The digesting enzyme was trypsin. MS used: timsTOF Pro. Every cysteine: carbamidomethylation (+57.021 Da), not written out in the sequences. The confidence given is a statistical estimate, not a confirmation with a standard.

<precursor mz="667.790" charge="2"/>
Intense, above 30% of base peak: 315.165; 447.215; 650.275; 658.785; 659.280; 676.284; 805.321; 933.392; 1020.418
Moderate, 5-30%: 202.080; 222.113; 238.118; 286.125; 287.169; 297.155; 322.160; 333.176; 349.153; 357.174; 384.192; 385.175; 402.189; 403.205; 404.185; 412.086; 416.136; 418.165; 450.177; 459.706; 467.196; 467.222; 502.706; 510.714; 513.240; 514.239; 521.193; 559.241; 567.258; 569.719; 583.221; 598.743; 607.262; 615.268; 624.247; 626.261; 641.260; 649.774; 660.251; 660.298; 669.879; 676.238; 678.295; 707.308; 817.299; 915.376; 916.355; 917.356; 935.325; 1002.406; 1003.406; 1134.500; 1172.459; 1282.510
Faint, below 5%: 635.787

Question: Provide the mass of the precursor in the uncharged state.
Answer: Multiplying (m/z − 1.00728) by 2 gives a neutral mass of 1333.565 Da.

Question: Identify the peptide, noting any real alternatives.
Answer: {"SNLSQENDNEGK": "99%"}

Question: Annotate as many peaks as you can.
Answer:
y3 333.176
y4 447.215
y6 676.284
y7 805.321
y8 933.392
y8(2+) 467.196
y9 1020.418
y9(2+) 510.714
y10(2+) 567.258
b2 202.080
b3 315.165
b4 402.189
b9 1002.406
y8-H2O 915.376
y8-NH3 916.355
y9-NH3 1003.406
y11-H2O(2+) 615.268
b3-H2O 297.155
b4-H2O 384.192
b4-NH3 385.175
b5-NH3 513.240
a3 287.169
precursor-H2O(2+) 658.785
precursor-NH3(2+) 659.280
internal DNEG 416.136

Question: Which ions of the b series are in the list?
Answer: b2, b3, b4 and b9.

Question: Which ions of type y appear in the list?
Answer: y3, y4, y6, y7, y8, y9 and y10.